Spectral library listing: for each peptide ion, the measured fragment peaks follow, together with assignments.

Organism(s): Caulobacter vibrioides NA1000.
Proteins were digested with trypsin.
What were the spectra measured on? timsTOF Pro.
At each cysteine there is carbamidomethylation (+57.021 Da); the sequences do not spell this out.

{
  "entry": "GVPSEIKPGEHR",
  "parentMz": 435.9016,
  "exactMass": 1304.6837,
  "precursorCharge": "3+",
  "MZ": [1052.545, 969.528, 967.530, 965.522, 947.503, 836.469, 733.378, 723.390, 705.385, 704.413, 672.323, 626.225, 624.839, 595.293, 594.144, 578.293, 578.272, 577.292, 575.813, 575.304, 556.324, 544.265, 538.286, 531.766, 527.273, 526.779, 509.763, 500.229, 500.176, 499.772, 498.243, 498.219, 461.255, 453.166, 427.221, 424.191, 423.246, 422.182, 419.170, 412.217, 372.957, 369.573, 368.098, 364.524, 362.706, 362.195, 358.035, 355.955, 351.111, 330.169, 314.125, 313.247, 312.175, 312.150, 298.651, 296.118, 290.160, 278.978, 277.140, 268.130, 267.112, 242.183, 223.100, 214.063],
  "y": [0.05, 0.02, 0.03, 0.03, 0.07, 0.24, 0.03, 0.12, 0.02, 0.02, 0.02, 0.03, 0.03, 1.00, 0.02, 0.02, 0.10, 0.02, 0.02, 0.04, 0.02, 0.03, 0.03, 0.03, 0.02, 0.13, 0.03, 0.03, 0.02, 0.02, 0.14, 0.02, 0.03, 0.03, 0.04, 0.03, 0.02, 0.03, 0.02, 0.04, 0.02, 0.02, 0.04, 0.02, 0.07, 0.06, 0.03, 0.02, 0.02, 0.02, 0.02, 0.02, 0.02, 0.02, 0.04, 0.04, 0.02, 0.03, 0.03, 0.02, 0.03, 0.02, 0.05, 0.02],
  "ion": ["y9", "", "", "y8", "y8-H2O", "y7", "", "y6", "y6-H2O", "", "", "", "y11++", "y5", "", "", "y5-NH3", "y5-H2O", "", "y10++", "", "", "", "", "", "y9++", "", "", "", "", "y4", "", "", "", "PSEI internal", "y3-NH3", "", "", "", "KPGE internal", "", "", "", "", "", "y6++", "", "", "", "SEI internal", "", "", "y2", "", "", "", "", "", "", "", "", "", "", ""]
}
Estimated confidence: secure, 99%

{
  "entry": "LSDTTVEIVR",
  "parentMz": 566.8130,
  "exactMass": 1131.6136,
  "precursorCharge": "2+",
  "MZ": [1019.537, 1019.499, 1017.513, 999.975, 969.459, 933.496, 932.507, 932.443, 918.529, 900.446, 853.419, 844.376, 834.927, 817.478, 807.410, 797.365, 748.867, 738.697, 733.348, 717.433, 716.428, 709.457, 682.334, 659.342, 646.273, 643.301, 638.398, 634.276, 632.371, 615.387, 610.795, 558.283, 556.279, 549.296, 545.263, 541.203, 535.270, 532.741, 529.224, 517.767, 516.315, 510.750, 510.213, 506.258, 503.255, 501.276, 500.234, 498.297, 492.278, 490.277, 467.716, 461.184, 457.254, 443.246, 440.253, 417.198, 387.272, 373.207, 371.191, 330.160, 316.147, 300.120, 299.136, 298.139],
  "y": [1.00, 0.10, 0.10, 0.11, 0.10, 0.28, 0.30, 0.14, 0.11, 0.10, 0.16, 0.11, 0.09, 0.47, 0.11, 0.27, 0.09, 0.11, 0.11, 0.58, 0.45, 0.10, 0.09, 0.09, 0.09, 0.10, 0.10, 0.10, 0.09, 0.69, 0.13, 0.11, 0.12, 0.21, 0.15, 0.09, 0.12, 0.13, 0.13, 0.10, 0.67, 0.13, 0.10, 0.13, 0.14, 0.19, 0.14, 0.09, 0.10, 0.10, 0.14, 0.10, 0.10, 0.10, 0.11, 0.21, 0.11, 0.11, 0.11, 0.09, 0.09, 0.10, 0.12, 0.13],
  "ion": ["y9", "", "", "", "", "", "y8", "", "", "", "", "", "", "y7", "", "", "", "", "", "", "y6", "", "", "", "", "", "", "", "", "y5", "", "", "", "", "", "", "", "", "", "", "y4", "", "", "", "", "", "b5-H2O", "y4-H2O", "", "", "", "", "", "", "", "b4", "y3", "", "", "", "b3", "", "", "b3-H2O"]
}
Estimated confidence: secure, 99%

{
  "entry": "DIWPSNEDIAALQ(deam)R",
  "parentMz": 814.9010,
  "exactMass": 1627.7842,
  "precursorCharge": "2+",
  "MZ": [1584.813, 1400.683, 1217.615, 1214.605, 1157.862, 1150.605, 1117.552, 1110.564, 1077.083, 1043.043, 1043.016, 1042.543, 1030.516, 989.944, 983.984, 966.124, 928.956, 926.978, 916.464, 914.463, 904.432, 902.438, 864.404, 857.462, 842.352, 816.760, 808.414, 795.727, 787.438, 786.888, 744.406, 743.876, 740.393, 700.346, 699.764, 693.336, 692.582, 672.406, 672.352, 628.347, 628.284, 611.269, 608.801, 599.300, 559.327, 557.306, 540.188, 526.767, 526.299, 518.259, 509.241, 488.285, 483.164, 451.182, 428.166, 417.241, 413.242, 406.180, 371.176, 345.219, 304.163, 300.158, 244.096, 229.113],
  "y": [0.08, 0.75, 0.21, 1.00, 0.03, 0.04, 0.11, 0.04, 0.03, 0.07, 0.06, 0.03, 0.16, 0.04, 0.03, 0.04, 0.03, 0.03, 0.09, 0.03, 0.03, 0.03, 0.03, 0.03, 0.03, 0.11, 0.03, 0.04, 0.07, 0.04, 0.03, 0.09, 0.03, 0.04, 0.04, 0.03, 0.04, 0.13, 0.04, 0.04, 0.03, 0.03, 0.03, 0.03, 0.11, 0.06, 0.03, 0.03, 0.03, 0.05, 0.03, 0.12, 0.03, 0.04, 0.04, 0.04, 0.04, 0.04, 0.05, 0.08, 0.05, 0.04, 0.03, 0.05],
  "ion": ["", "y12", "", "y11", "", "", "y10", "", "", "", "", "", "y9", "", "", "", "", "", "y8", "", "", "", "", "", "", "", "", "", "y7", "", "", "", "", "", "", "", "", "y6", "", "", "", "", "", "y11-NH3++", "y5", "", "", "", "", "", "", "y4", "", "", "", "y3", "", "", "", "", "y2", "DIA internal", "", ""]
}
Estimated confidence: secure, 99%

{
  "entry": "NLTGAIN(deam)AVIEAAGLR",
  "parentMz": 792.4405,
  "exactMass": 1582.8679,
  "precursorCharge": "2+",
  "MZ": [1583.877, 1582.731, 1411.604, 1356.752, 1255.712, 1198.680, 1189.626, 1172.605, 1128.640, 1127.653, 1076.536, 1057.540, 1014.560, 977.437, 947.493, 899.530, 875.400, 855.452, 833.453, 828.491, 821.349, 804.318, 794.391, 783.943, 762.412, 755.391, 729.426, 685.353, 663.368, 663.346, 636.270, 634.330, 628.331, 618.258, 616.340, 606.323, 582.256, 570.324, 564.832, 553.297, 552.309, 543.336, 508.230, 507.233, 487.297, 478.264, 460.263, 457.243, 440.237, 440.217, 422.208, 415.204, 394.145, 387.201, 386.205, 369.177, 343.196, 329.182, 327.163, 315.205, 287.133, 263.103, 235.109, 228.137],
  "y": [0.40, 0.10, 0.09, 0.36, 0.13, 0.10, 0.35, 0.12, 0.19, 0.16, 0.52, 0.07, 1.00, 0.07, 0.49, 0.21, 0.07, 0.10, 0.30, 0.48, 0.19, 0.08, 0.12, 0.10, 0.40, 0.09, 0.26, 0.07, 0.11, 0.59, 0.13, 0.09, 0.11, 0.07, 0.30, 0.09, 0.07, 0.13, 0.09, 0.10, 0.11, 0.08, 0.09, 0.13, 0.12, 0.87, 0.08, 0.38, 0.07, 0.23, 0.14, 0.07, 0.46, 0.07, 0.09, 0.06, 0.15, 0.19, 0.06, 0.09, 0.07, 0.32, 0.21, 0.10],
  "ion": ["precursor", "", "", "y14", "y13", "y12", "", "", "", "y11", "", "", "y10", "", "", "y9", "", "b9", "", "y8", "", "", "", "", "", "", "y7", "b7", "", "", "", "", "", "", "y6", "", "", "b6", "", "b6-NH3", "b6-H2O", "", "", "", "y5", "", "", "b5", "", "b5-NH3", "", "", "", "", "b4", "b4-NH3", "LTGA internal", "b3", "", "", "", "", "", "b2"]
}
Estimated confidence: secure, 99%